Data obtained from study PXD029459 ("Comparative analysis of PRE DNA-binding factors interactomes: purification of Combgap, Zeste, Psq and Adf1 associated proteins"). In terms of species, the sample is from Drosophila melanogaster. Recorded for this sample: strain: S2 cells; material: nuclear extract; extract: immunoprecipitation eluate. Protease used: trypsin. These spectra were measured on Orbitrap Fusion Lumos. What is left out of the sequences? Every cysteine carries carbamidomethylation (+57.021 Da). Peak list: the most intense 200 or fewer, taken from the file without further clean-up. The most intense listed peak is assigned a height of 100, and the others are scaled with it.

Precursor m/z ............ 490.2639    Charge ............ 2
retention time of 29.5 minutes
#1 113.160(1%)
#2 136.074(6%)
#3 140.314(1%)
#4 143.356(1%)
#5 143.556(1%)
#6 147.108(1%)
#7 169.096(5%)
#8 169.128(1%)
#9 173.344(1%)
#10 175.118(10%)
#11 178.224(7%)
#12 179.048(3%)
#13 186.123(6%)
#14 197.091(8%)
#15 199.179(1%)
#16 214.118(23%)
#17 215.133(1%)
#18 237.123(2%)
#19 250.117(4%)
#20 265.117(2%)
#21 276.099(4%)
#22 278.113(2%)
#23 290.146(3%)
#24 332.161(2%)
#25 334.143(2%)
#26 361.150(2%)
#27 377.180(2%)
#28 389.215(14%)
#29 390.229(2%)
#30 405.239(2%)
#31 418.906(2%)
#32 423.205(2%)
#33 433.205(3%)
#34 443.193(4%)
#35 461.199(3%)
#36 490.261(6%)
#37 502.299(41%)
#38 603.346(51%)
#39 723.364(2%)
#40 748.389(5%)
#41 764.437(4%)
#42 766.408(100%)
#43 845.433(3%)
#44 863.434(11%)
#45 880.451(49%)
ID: VNYTLVDR
Conf.: firm, 99%
Other contenders: -
Calculated monoisotopic mass: 978.5134 Da
Error: -0.2 ppm
Share of listed intensity explained: 85%
Protein's organism: Drosophila melanogaster
Measured neutral mass: 978.513 Da
Order taken from the database: none
Ion assignments: y1 = 175.118; y2 = 290.146; y3 = 389.215; y4 = 502.299; y5 = 603.346; y6 = 766.408; y7 = 880.451; b2 = 214.118; b3 = 377.180; y6-H2O = 748.389; y7-NH3 = 863.434; b2-NH3 = 197.091; b4-NH3 = 461.199; a2 = 186.123; precursor++ = 490.261; internal YT-CO = 237.123; internal NY-CO = 250.117; internal YT = 265.117; internal NY = 278.113; Imm-Y = 136.074